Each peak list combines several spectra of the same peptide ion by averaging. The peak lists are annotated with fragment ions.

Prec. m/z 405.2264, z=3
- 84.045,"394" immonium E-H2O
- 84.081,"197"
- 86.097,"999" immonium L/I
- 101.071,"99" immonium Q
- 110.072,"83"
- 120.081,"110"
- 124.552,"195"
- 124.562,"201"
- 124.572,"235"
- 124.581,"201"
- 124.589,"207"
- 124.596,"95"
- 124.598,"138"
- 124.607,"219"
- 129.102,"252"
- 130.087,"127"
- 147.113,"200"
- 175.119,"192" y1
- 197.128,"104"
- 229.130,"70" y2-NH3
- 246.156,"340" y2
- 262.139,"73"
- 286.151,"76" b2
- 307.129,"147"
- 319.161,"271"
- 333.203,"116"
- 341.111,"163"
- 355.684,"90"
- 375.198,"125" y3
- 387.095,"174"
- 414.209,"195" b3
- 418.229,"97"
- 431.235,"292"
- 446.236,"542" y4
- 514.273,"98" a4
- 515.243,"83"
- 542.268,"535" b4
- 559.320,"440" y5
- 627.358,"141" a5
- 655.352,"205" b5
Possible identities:
* REQQLLAEAR (prob. 99%)
Elemental formula: C50H88N18O17
Explained intensity: 52%
Cleavages seen: 8 of 9
Protein match: Biopolymer transport protein ExbB (exbB, P0ABU7)
Stretches of unproven order: R1-E2

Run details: The biological source of the sample is Escherichia coli. Fragmentation: HCD.